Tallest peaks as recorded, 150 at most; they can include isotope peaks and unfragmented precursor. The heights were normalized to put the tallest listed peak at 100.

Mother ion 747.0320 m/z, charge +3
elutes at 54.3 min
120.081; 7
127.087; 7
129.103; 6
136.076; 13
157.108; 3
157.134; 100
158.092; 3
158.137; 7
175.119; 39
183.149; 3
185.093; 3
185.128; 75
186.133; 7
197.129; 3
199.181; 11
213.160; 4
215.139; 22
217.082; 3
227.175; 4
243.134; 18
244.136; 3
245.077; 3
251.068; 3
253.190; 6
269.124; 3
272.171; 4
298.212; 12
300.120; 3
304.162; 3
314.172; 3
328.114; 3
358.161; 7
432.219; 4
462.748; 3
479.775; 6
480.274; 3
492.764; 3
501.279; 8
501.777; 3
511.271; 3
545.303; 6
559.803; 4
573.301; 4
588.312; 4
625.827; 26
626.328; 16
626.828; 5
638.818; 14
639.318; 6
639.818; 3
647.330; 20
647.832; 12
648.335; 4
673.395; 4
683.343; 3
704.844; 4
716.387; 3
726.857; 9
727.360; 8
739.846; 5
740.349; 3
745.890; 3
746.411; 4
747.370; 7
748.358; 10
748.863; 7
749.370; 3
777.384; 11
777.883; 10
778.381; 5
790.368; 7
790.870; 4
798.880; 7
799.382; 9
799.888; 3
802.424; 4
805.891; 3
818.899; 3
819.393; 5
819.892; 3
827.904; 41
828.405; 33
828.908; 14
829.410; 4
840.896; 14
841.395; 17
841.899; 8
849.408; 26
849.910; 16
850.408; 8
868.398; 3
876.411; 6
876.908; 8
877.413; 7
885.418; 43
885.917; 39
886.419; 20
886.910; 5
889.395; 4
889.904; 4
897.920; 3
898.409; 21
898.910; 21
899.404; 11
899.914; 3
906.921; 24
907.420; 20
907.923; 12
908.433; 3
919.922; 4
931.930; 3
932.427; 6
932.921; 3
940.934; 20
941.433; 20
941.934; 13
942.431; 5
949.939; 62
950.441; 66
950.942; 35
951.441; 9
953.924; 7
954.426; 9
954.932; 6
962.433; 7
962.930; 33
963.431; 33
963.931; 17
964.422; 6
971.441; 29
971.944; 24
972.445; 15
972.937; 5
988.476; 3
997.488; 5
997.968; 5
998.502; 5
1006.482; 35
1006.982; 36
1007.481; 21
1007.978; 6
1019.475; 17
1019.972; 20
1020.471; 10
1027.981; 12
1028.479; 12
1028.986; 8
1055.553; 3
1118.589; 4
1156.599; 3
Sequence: no confident match
Measured neutral mass: 2238.074 Da

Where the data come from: The study examines the function and protein binding partners of the bacterial sulfonolipid IOR-1A, an inhibitor of rosette formation in the choanoflagellate Salpingoeca rosetta. Synthetic photoaffinity IOR probes were applied to live cells or lysates of S. rosetta and of the bacteria Algoriphagus machipongonensis and Echinicola pacifica. After UV crosslinking, probe-bound proteins were enriched and identified by chemical proteomics. Digestion: trypsin.